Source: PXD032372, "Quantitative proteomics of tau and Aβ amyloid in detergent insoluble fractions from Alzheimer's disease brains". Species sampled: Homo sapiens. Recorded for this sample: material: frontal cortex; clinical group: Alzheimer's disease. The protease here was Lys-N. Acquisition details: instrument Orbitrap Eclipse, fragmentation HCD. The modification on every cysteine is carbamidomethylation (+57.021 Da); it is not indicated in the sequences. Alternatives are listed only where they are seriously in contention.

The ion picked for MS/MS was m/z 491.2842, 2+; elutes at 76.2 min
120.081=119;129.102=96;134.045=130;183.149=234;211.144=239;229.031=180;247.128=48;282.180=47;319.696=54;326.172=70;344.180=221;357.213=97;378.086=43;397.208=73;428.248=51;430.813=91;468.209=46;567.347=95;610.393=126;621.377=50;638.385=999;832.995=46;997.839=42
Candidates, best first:
  KIDPLAPLD (0.99)
PTMs: none
Calculated mass: 980.5542 Da
Precursor error: -0.4 ppm
Bond coverage: 5 of 8
Protein: Alcohol dehydrogenase class-3 (ADH5, P11766)
Observed mass: 980.554 Da
What each peak is:
ion	m/z
b6+	638.385
PL internal	211.144
PL-CO internal	183.149
y3+	344.180
y1+	134.045
a6+	610.393
b3+	357.213
b5+	567.347
y4-H2O+	397.208
y3-H2O+	326.172
b6++	319.696
y2+	247.128
PLA internal	282.180